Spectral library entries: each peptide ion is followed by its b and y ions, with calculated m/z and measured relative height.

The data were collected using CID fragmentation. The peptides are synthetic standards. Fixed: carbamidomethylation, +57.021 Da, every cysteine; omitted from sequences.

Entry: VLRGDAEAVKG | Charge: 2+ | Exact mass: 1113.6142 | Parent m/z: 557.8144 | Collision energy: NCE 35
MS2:
204.134 [13] <y2>,
303.203 [4] <y3>,
369.261 [2] <b3>,
371.198 [2] <b7++>,
374.240 [6] <y4>,
406.717 [5] <b8++>,
451.738 [2] <y9++>,
503.282 [3] <y5>,
520.298 [4] <b10++>,
541.309 [16] <b5>,
574.320 [7] <y6>,
612.346 [2] <b6>,
741.389 [13] <b7>,
812.426 [29] <b8>,
911.495 [100] <b9>
$$$$

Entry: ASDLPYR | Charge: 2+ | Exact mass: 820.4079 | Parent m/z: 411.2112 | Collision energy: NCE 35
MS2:
159.076 [19] <b2>,
175.119 [10] <y1>,
274.103 [21] <b3>,
274.663 [4] <y4++>,
332.177 [6] <y5++>,
338.182 [6] <y2>,
375.693 [22] <y6++>,
387.187 [52] <b4>,
435.235 [100] <y3>,
484.240 [10] <b5>,
548.319 [26] <y4>,
647.304 [5] <b6>,
663.346 [52] <y5>,
750.378 [4] <y6>
$$$$

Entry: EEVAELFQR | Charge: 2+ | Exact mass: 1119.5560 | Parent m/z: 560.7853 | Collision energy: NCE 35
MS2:
175.119 [6] <y1>,
259.092 [20] <b2>,
282.169 [3] <y4++>,
358.161 [22] <b3>,
382.208 [11] <y6++>,
429.198 [66] <b4>,
431.743 [58] <y7++>,
450.246 [73] <y3>,
496.264 [33] <y8++>,
692.373 [100] <y5>,
763.410 [94] <y6>,
862.478 [34] <y7>
$$$$

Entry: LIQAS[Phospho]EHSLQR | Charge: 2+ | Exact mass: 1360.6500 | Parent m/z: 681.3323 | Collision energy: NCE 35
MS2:
227.175 [27] <b2>,
303.178 [37] <y2>,
320.680 [6] <y5++>,
355.234 [59] <b3>,
385.201 [10] <y6++>,
416.262 [27] <y3>,
426.271 [28] <b4>,
430.189 [8] <b7++>,
468.700 [10] <y7++>,
473.705 [3] <b8++>,
503.294 [92] <y4>,
504.219 [14] <y8++>,
530.247 [8] <b9++>,
568.248 [29] <y9++>,
593.269 [14] <b5>,
594.276 [15] <b10++>,
624.790 [100] <y10++>,
640.353 [86] <y5>,
722.312 [17] <b6>,
769.395 [50] <y6>,
859.371 [24] <b7>,
936.393 [46] <y7>,
946.403 [7] <b8>,
1007.431 [53] <y8>,
1059.487 [11] <b9>,
1135.489 [2] <y9>,
1187.546 [34] <b10>
$$$$

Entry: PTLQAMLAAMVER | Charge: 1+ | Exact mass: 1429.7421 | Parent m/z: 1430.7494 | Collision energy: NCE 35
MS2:
403.230 [2] <y3>,
440.250 [22] <b4>,
511.287 [31] <b5>,
534.270 [9] <y4>,
605.308 [22] <y5>,
642.328 [31] <b6>,
676.345 [15] <y6>,
755.412 [33] <b7>,
789.429 [21] <y7>,
826.449 [56] <b8>,
897.486 [100] <b9>,
920.469 [23] <y8>,
991.506 [26] <y9>,
1028.527 [55] <b10>,
1119.565 [20] <y10>,
1127.595 [21] <b11>,
1232.649 [38] <y11>,
1256.638 [25] <b12>,
1333.697 [20] <y12>
$$$$